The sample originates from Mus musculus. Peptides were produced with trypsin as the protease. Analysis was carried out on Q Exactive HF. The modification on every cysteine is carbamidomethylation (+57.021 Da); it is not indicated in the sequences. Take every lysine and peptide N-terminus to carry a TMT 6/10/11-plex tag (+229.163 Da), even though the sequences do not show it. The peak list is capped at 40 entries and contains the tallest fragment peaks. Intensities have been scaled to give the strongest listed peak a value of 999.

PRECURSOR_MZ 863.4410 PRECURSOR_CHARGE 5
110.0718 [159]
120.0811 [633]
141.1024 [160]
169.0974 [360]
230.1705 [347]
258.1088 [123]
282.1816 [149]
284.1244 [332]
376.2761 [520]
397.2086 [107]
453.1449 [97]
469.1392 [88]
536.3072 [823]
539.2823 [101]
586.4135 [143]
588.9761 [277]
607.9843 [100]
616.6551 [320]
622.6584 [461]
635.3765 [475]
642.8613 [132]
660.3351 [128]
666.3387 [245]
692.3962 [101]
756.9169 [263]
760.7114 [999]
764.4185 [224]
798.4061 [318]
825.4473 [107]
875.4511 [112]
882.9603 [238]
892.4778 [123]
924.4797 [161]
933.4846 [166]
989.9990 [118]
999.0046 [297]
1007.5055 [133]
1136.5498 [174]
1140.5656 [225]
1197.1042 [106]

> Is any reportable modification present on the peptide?
No modification to report.

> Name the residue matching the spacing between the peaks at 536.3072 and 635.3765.
The spacing of 99.0693 matches valine (V), whose residue mass is 99.0684.

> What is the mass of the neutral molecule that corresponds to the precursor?
By the relation M = (m/z − 1.00728) × 5, M is 4312.169 Da.

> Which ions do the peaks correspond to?
- 376.28: y1
- 536.31: y2
- 635.38: y3
- 764.42: y4
- 892.48: y5
- 1007.51: y6
- 1136.55: y7
- 642.86: b7²⁺
- 692.40: b8²⁺
- 756.92: b9²⁺
- 825.45: b10²⁺
- 882.96: b11²⁺
- 588.98: b11³⁺
- 933.48: b12²⁺
- 622.66: b12³⁺
- 999.00: b13²⁺
- 666.34: b13³⁺
- 1140.57: b16²⁺
- 760.71: b16³⁺
- 1197.10: b17²⁺
- 798.41: b17³⁺
- 875.45: y5-NH3
- 924.48: b12-H2O²⁺
- 990.00: b13-H2O²⁺
- 141.10: internal-PA-CO
- 169.10: internal-PA
- 258.11: internal-QE
- 282.18: internal-LPA
- 284.12: internal-PAD
- 397.21: internal-PADL
- 539.28: internal-PAIAAD
- 110.07: immonium H
- 120.08: immonium F
- 230.17: intact tag

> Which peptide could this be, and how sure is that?
KAHCLSEVEHDTMPADLPAIAADFVEDQEVCK
Estimated confidence: 99%

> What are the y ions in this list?
y1, y2, y3, y4, y5, y6 and y7.